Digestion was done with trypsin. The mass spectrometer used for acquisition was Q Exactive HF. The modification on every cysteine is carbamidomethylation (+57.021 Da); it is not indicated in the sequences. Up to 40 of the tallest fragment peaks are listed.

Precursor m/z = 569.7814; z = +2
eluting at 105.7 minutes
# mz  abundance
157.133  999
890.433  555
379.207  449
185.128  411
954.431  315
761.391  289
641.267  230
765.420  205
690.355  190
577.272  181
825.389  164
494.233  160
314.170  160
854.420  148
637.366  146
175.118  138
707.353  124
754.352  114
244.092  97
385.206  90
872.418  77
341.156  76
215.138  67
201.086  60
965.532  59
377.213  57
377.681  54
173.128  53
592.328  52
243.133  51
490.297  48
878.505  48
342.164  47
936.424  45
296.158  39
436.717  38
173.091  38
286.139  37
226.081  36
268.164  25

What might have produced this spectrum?
AIEAIM[+15.9949]DGFR, high

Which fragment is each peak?
y1 = 175.118 | y3 = 379.207 | y4 = 494.233 | y5 = 641.267 | y6 = 754.352 | y6^2+ = 377.681 | y7 = 825.389 | y8 = 954.431 | b2 = 185.128 | b3 = 314.170 | b4 = 385.206 | y5-CH4SO = 577.272 | y6-CH4SO = 690.355 | y7-CH4SO = 761.391 | y8-CH4SO = 890.433 | y8-H2O = 936.424 | b3-H2O = 296.158 | a2 = 157.133 | int EA-CO = 173.091 | int EA = 201.086 | int IE-CO = 215.138 | int IE = 243.133